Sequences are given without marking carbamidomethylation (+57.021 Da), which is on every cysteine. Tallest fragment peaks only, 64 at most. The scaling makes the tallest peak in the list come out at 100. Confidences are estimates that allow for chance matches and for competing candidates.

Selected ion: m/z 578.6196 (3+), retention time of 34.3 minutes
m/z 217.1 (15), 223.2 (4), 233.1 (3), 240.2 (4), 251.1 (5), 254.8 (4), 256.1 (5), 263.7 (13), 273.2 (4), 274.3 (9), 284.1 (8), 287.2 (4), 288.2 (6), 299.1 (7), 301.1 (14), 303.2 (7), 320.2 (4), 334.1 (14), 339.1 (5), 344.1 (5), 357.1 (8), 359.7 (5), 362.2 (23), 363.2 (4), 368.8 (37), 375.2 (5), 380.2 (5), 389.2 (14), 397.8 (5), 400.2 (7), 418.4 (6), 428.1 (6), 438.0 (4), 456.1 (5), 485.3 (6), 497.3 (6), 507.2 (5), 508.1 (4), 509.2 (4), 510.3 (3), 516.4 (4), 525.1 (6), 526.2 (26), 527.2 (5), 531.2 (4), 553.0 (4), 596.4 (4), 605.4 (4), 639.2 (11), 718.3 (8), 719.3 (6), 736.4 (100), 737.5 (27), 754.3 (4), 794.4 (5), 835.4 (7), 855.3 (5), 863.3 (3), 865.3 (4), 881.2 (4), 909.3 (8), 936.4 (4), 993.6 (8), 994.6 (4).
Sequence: YHVIIAQDGHDYFR
Confidence: good
Modifications: none
Formula: C80H112N22O22
Monoisotopic mass: 1732.8322 Da
Error: +2.8 ppm
Bonds covered: 5 of 13
From protein: Uncharacterized protein YjcH (yjcH, O31630)
Position in protein: 38-51
Species: Bacillus subtilis
What each peak is:
ion	m/z
b_2	301.1
b_2-NH3	284.1
y_7	909.3
b_3	400.2
y_3	485.3
y_6	794.4
a_2	273.2

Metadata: Organism: Bacillus subtilis subsp. subtilis NCIB 3610 = ATCC 6051 = DSM 10. The sample: strain: NCIB 3610; material: pellicle biofilm cells; time: 28 h. The protease here was trypsin. Peptide fragmentation: HCD. Low-resolution MS/MS; allow 0.5 m/z on fragment masses.